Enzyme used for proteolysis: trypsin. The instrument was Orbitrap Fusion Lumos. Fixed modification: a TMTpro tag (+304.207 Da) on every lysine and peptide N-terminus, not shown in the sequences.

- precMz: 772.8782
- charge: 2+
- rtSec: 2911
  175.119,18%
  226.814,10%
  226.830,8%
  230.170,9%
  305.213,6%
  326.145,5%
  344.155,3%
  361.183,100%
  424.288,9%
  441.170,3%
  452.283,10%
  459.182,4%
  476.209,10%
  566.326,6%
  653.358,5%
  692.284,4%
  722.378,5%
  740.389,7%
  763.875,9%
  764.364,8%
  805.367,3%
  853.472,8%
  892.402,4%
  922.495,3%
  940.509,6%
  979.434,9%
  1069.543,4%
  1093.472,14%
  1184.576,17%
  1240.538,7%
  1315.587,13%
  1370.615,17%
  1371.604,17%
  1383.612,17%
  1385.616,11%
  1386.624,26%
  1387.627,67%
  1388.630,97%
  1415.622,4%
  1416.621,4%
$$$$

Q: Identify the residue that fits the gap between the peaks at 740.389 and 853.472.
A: For a gap of 113.083, the match is leucine or isoleucine (L/I), with residue mass 113.084.

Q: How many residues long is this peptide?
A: Residues: 11.

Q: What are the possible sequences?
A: FNSSLSEDGQ(deam)R
Estimated confidence: 0.98
Alternative assignments: -

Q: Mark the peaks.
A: 175.119 = y1, 305.213 = tag ion, 344.155 = y3-NH3, 361.183 = y3, 424.288 = a1, 452.283 = b1, 459.182 = y4-NH3, 476.209 = y4, 566.326 = b2, 653.358 = b3, 692.284 = y6, 722.378 = b4-H2O, 740.389 = b4, 763.875 = prec-H2O++, 764.364 = prec-NH3++, 805.367 = y7, 853.472 = b5, 892.402 = y8, 922.495 = b6-H2O, 940.509 = b6, 979.434 = y9, 1069.543 = b7, 1093.472 = y10, 1184.576 = b8